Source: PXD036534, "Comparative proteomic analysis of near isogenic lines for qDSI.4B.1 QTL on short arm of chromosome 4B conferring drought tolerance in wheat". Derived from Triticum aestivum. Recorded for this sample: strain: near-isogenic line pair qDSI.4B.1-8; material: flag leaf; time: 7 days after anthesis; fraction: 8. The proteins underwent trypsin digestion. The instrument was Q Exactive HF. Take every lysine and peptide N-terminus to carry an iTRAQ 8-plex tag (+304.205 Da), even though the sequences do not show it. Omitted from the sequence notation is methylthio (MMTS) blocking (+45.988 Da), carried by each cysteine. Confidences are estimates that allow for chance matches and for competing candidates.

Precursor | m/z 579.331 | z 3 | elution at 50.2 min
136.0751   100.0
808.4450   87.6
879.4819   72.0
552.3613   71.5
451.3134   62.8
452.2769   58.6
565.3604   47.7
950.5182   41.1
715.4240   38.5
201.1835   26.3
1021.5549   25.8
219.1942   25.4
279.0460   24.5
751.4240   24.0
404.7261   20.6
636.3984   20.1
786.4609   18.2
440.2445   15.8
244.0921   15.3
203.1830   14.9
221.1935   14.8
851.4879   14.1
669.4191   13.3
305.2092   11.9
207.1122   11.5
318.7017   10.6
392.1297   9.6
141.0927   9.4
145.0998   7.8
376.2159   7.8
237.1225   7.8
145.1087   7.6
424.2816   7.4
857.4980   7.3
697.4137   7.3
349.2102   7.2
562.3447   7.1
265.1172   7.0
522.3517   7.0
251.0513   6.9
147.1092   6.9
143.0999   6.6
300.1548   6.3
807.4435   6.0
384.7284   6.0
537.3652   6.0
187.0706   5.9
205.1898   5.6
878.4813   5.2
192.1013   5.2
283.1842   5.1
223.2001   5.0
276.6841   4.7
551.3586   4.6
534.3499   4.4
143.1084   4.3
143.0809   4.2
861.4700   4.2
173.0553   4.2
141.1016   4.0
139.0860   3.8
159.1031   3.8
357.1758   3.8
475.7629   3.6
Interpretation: FLADGAAAYTK [99%]
Formula: C66[13C]14H126N18[15N]2O22
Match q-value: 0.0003
Fragment annotation: imm(Y) 136.0751 | b5+ 808.4450 | b6+ 879.4819 | y2+ 552.3613 | y1+ 451.3134 | b1+ 452.2769 | b2+ 565.3604 | b7+ 950.5182 | y3+ 715.4240 | b8+ 1021.5549 | b4+ 751.4240 | b3+ 636.3984 | y4+ 786.4609 | int ADG 244.0921 | a6+ 851.4879 | tag ion 305.2092 | int YT-CO 237.1225 | a1+ 424.2816 | y5+ 857.4980 | y3-H2O+ 697.4137 | y3-H2O++ 349.2102 | int YT 265.1172 | int LAD 300.1548 | y4-H2O++ 384.7284 | a2+ 537.3652 | int AD 187.0706 | y2++ 276.6841 | y2-H2O+ 534.3499 | int AA 143.0809 | b6-H2O+ 861.4700 | int DG 173.0553 | int LADG 357.1758